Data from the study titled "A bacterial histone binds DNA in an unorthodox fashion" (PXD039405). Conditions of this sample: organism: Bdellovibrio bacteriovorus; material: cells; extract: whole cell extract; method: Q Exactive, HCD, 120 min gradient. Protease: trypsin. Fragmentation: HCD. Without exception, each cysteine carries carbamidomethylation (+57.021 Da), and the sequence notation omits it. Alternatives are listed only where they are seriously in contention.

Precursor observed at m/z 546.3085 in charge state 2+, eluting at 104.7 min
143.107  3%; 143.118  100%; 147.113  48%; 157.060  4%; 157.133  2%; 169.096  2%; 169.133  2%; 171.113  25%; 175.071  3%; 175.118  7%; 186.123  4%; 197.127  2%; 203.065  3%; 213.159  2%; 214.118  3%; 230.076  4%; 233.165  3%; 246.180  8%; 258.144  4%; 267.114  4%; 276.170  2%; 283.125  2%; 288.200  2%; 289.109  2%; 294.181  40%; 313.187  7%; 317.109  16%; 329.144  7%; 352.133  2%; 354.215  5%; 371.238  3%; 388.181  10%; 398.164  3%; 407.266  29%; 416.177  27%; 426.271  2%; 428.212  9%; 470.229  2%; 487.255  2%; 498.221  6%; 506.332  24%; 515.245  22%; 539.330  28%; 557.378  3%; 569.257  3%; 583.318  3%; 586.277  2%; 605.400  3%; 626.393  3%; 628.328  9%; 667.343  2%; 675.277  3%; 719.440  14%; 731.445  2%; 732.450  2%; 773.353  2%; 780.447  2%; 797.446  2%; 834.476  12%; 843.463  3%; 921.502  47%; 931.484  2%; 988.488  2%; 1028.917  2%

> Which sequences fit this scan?
GLSDNVVIFK
Match probability: 99%

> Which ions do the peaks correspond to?
143.12 -> a2 | 147.11 -> y1 | 171.11 -> b2 | 175.07 -> internal SD-CO | 186.12 -> internal NV-CO | 203.07 -> internal SD | 213.16 -> internal VI | 214.12 -> internal NV | 230.08 -> internal DN | 258.14 -> b3 | 276.17 -> y2-H2O | 294.18 -> y2 | 313.19 -> internal NVV | 317.11 -> internal SDN | 329.14 -> internal DNV | 407.27 -> y3 | 416.18 -> internal SDNV | 426.27 -> internal NVVI | 428.21 -> internal DNVV | 506.33 -> y4 | 569.26 -> b6-NH3 | 586.28 -> b6 | 605.40 -> y5 | 667.34 -> b7-H2O | 719.44 -> y6 | 834.48 -> y7 | 921.50 -> y8

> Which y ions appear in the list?
y1, y2, y3, y4, y5, y6, y7 and y8.

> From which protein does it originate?
Peptide ABC transporter permease (B9G79_16560, A0A1Z3NCB0, Bdellovibrio bacteriovorus), residues 238 to 247.

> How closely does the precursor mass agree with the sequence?
The theoretical value, m/z 546.3084, yields a relative error of +0.2 ppm.

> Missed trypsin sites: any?
No site was missed.